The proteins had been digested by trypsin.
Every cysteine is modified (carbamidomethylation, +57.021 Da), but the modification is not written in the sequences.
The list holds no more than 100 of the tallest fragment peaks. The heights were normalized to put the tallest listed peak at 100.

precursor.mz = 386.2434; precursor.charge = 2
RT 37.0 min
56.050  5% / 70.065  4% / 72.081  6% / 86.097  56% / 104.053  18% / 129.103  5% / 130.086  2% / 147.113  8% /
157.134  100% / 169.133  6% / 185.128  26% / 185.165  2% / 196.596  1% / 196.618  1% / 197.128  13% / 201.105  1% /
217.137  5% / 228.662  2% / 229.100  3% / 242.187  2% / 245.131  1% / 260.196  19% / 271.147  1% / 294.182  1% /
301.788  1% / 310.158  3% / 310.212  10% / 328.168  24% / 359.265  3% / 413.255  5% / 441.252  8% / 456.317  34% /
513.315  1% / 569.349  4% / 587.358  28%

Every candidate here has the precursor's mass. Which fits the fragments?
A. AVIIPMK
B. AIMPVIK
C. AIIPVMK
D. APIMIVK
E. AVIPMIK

Candidate B. The number of matched b and y ions is 1 for A, 8 for B, 4 for C, 2 for D and 2 for E.

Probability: 99%
Fragment matches: 70.065 = Imm-P, 72.081 = Imm-V, 86.097 = Imm-L/I, 104.053 = Imm-M, 129.103 = y1-H2O, 130.086 = y1-NH3, 147.113 = y1, 157.134 = a2, 169.133 = int PV-CO, 185.128 = b2, 197.128 = int PV, 201.105 = int MP-CO, 217.137 = int IM-CO, 228.662 = y4^2, 229.100 = int MP, 242.187 = y2-H2O, 245.131 = int IM, 260.196 = y2, 294.182 = y5^2, 310.212 = int PVI, 328.168 = int MPV, 359.265 = y3, 441.252 = int IMPV, 456.317 = y4, 587.358 = y5